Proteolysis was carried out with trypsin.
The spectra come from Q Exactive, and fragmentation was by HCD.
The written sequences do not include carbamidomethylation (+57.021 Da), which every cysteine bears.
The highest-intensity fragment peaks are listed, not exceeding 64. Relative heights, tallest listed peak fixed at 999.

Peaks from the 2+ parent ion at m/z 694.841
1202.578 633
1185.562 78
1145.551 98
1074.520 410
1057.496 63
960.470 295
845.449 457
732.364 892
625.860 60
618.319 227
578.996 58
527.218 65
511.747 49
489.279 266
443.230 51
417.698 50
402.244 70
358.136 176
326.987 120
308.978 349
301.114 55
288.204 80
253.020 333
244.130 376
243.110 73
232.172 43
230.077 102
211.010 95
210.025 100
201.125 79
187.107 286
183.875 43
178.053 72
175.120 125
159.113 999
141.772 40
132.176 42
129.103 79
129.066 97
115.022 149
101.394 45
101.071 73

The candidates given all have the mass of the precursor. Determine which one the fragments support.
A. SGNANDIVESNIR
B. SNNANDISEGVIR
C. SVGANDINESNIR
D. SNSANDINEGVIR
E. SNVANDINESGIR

(C)

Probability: 99%
Fragment ions: internal-GA-CO = 101.071, internal-GA = 129.066, a2 = 159.113, y1 = 175.120, b2 = 187.107, internal-ND = 230.077, internal-GAN = 243.110, b3 = 244.130, y2 = 288.204, internal-AND = 301.114, internal-GAND = 358.136, y3 = 402.244, y4 = 489.279, y5 = 618.319, y6 = 732.364, y7 = 845.449, y8 = 960.470, y9-NH3 = 1057.496, y9 = 1074.520, y10 = 1145.551, y11 = 1202.578